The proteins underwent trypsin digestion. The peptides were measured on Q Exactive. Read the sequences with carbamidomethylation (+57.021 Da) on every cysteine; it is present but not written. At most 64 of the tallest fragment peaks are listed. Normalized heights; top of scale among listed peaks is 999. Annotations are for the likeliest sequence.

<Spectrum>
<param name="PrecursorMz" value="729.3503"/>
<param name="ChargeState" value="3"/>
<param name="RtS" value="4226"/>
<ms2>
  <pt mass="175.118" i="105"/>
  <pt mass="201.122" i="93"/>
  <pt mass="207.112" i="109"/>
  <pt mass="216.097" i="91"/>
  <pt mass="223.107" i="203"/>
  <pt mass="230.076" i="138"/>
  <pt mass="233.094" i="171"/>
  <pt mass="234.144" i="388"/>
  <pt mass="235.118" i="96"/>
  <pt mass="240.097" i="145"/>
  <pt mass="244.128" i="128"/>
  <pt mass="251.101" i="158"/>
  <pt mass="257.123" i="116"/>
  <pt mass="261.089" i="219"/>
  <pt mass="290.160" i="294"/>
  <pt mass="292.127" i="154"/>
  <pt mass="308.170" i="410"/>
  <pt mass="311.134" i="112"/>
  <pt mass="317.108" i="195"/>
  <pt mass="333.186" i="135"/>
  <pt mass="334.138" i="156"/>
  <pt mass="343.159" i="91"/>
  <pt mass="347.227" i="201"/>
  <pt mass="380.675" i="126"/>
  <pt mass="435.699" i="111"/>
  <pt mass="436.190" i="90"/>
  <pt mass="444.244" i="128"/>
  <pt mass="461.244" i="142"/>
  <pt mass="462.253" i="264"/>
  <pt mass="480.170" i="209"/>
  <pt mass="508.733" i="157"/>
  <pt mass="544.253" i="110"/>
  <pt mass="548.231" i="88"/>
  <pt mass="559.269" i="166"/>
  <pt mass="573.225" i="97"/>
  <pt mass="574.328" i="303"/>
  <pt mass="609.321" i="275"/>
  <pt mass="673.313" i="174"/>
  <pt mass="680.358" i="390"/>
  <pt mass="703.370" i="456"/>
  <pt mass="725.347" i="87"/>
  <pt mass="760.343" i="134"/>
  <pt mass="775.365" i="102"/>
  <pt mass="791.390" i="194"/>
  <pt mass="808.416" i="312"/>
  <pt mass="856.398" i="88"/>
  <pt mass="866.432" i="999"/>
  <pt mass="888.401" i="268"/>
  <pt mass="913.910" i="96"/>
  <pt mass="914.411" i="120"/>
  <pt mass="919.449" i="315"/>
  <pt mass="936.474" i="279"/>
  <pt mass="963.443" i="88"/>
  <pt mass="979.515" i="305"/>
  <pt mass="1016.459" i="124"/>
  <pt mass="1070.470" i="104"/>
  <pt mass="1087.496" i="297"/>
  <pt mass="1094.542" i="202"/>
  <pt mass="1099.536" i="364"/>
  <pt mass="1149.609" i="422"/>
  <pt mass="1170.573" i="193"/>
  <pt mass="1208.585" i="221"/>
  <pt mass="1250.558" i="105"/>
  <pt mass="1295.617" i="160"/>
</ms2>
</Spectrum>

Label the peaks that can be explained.
234.144: y2 +SK; 347.227: y3 +I; 462.253: y4 +D; 609.321: y5 +F; 680.358: y6 +A; 808.416: y7 +Q; 936.474: y8 +Q; 1099.536: y9 +Y; 1170.573: y10 +A; 244.128: b2 +KD; 444.244: b4 +TV; 559.269: b5 +D; 673.313: b6 +N; 760.343: b7 +S; 380.675: b7²⁺; 888.401: b8 +Q; 1016.459: b9 +Q; 508.733: b9²⁺; 1087.496: b10 +A; 544.253: b10²⁺; 1250.558: b11 +Y; 791.390: y7-NH3; 919.449: y8-NH3; 963.443: y17-NH3²⁺; 435.699: b8-H2O²⁺; 436.190: b8-NH3²⁺; 1070.470: b10-NH3; 201.122: internal TV; 216.097: internal SQ; 230.076: internal DN; 257.123: internal QQ; 292.127: internal YQ; 317.108: internal DNS; 334.138: internal AFD

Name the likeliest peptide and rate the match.
KDTVDNSQQAYQQAFDISK [99%]

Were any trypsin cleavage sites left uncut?
1 left uncut: after K1.

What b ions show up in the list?
b2, b4, b5, b6, b7, b8, b9, b10 and b11.

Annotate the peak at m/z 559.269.
The annotation at m/z 559.269 is b5, which stands for the first 5 residues (KDTVD), charge 1+.